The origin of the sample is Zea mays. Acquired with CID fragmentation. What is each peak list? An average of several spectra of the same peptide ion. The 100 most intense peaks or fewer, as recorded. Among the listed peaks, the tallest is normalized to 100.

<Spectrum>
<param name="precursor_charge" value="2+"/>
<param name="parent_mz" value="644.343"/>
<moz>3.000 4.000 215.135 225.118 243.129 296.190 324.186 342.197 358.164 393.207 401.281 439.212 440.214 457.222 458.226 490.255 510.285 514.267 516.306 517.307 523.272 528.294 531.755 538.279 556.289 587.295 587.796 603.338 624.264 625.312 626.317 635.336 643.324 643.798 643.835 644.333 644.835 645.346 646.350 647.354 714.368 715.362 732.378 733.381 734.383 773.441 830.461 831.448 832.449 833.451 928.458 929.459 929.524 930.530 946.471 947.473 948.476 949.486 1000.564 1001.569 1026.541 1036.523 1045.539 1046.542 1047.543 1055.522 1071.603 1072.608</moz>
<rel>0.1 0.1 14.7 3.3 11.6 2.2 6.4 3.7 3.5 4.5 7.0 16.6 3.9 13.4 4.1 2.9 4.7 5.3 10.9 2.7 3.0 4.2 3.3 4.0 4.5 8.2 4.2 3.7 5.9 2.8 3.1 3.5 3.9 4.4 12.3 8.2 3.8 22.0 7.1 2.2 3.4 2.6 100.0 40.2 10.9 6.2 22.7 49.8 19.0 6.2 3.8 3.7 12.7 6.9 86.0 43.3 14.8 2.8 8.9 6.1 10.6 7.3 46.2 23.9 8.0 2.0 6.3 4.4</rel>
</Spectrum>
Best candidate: ELVDVSEDILR
Estimated probability: 99%
Next best: n/a
Mods: none
Elemental formula: C55H94N14O21
Calculated mass: 1286.6718 Da
Cleavages seen: 6 of 10
Residues the ladder does not order: E1-L2, S6-E7, I9-R11
Assignments: y_3+ = 401.281, y_4+ = 516.306, y_6+ = 732.378, y_7+ = 831.448, y_8+ = 946.471, y_9+ = 1045.539, y_9++ = 523.272, b_2+ = 243.129, b_3+ = 342.197, b_4+ = 457.222, b_5+ = 556.289, y_6-H2O+ = 714.368, y_8-H2O+ = 928.458, y_9-H2O++ = 514.267, b_2-H2O+ = 225.118, b_3-H2O+ = 324.186, b_4-H2O+ = 439.212, b_5-H2O+ = 538.279, b_6-H2O+ = 625.312, a_2+ = 215.135, a_5+ = 528.294, precursor++ = 644.333, b_4-H2O+ isotope = 440.214, b_4+ isotope = 458.226, y_4+ isotope = 517.307, precursor++ isotope = 644.835, y_6-H2O+ isotope = 715.362, y_6+ isotope = 733.381, y_6+ 2nd isotope = 734.383, y_7+ isotope = 832.449, y_7+ 2nd isotope = 833.451, y_8-H2O+ isotope = 929.459, y_8+ isotope = 947.473, y_8+ 2nd isotope = 948.476, y_8+ 3rd isotope = 949.486, y_9+ isotope = 1046.542, y_9+ 2nd isotope = 1047.543